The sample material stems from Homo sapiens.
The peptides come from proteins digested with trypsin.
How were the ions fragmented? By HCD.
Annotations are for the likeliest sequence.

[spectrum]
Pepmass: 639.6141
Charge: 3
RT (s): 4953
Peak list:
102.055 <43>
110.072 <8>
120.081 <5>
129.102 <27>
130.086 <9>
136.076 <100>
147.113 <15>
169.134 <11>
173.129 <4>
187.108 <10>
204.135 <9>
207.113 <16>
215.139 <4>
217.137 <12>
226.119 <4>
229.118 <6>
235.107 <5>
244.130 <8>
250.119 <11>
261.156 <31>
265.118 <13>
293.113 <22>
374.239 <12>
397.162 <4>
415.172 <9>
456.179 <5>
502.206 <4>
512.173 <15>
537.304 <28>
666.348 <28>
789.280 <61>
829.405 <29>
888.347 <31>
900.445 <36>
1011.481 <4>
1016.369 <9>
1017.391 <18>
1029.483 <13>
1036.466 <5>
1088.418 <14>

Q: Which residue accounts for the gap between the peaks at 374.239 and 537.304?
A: It works out to 163.065, which fits tyrosine (Y) (residue mass 163.063).

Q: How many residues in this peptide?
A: The peptide is 16 residues long.

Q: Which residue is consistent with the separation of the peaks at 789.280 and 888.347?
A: That is a gap of 99.067, so it matches valine (V) (residue mass 99.068).

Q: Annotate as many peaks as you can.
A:
mz,ion
147.11,y1+
261.16,y2+
374.24,y3+
537.30,y4+
666.35,y5+
829.41,y6+
900.45,y7+
1029.48,y8+
415.17,b3+
502.21,b4+
789.28,b7+
888.35,b8+
1017.39,b9+
1088.42,b10+
129.10,y1-H2O+
130.09,y1-NH3+
244.13,y2-NH3+
1011.48,y8-H2O+
397.16,b3-H2O+
250.12,a2+
207.11,int. AY-CO
229.12,int. VE
235.11,int. AY
265.12,int. YE-CO
293.11,int. YE
456.18,int. YEY
102.06,immonium E
110.07,immonium H
136.08,immonium Y

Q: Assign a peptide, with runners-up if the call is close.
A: NYHSGN[+0.9840]DVEAYEYLNK 99%

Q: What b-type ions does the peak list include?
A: b3, b4, b7, b8, b9 and b10.